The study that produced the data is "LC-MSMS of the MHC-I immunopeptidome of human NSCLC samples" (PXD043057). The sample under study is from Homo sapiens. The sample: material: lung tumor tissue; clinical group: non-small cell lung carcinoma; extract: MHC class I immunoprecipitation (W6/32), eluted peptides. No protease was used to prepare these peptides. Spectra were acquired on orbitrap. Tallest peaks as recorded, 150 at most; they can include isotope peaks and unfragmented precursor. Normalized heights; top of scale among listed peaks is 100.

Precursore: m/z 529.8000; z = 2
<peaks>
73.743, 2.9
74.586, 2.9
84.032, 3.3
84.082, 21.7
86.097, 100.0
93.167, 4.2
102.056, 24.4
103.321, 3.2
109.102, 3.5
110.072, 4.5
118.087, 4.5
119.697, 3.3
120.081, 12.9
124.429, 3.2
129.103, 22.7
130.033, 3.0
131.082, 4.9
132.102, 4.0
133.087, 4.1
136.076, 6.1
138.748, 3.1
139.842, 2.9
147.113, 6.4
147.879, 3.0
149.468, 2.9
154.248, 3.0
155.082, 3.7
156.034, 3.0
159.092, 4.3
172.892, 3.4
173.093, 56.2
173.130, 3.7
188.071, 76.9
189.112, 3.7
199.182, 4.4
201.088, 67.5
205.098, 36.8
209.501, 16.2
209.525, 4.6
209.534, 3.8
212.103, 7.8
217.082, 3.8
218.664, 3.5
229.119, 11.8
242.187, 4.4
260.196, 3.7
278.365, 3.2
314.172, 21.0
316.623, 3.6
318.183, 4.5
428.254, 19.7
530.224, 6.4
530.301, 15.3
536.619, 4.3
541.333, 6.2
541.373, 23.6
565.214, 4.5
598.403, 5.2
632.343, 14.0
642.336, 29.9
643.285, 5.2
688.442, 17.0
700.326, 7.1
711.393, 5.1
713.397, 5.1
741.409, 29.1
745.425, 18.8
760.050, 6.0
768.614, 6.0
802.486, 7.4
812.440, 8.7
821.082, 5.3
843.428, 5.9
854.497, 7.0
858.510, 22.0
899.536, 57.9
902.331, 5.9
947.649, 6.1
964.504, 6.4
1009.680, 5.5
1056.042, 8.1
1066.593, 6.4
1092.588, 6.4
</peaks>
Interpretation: AEIIKGELW - almost certain, 99%
Calculated mass: 1057.5808 Da; Precursor error: +4.4 ppm; Explained intensity: 45%; Protein: Testis-specific Y-encoded-like protein 4 (TSPYL4, Q9UJ04)
Fragment matches: K-NH3 immonium = 84.082; L/I immonium = 86.097; E immonium = 102.056; W immonium = 159.092; a2 = 173.093; b2 = 201.088; y1 = 205.098; b3 = 314.172; y2 = 318.183; IKGE internal = 428.254; y5 = 632.343; b7 = 741.409; y6 = 745.425; b8 = 854.497; y7 = 858.510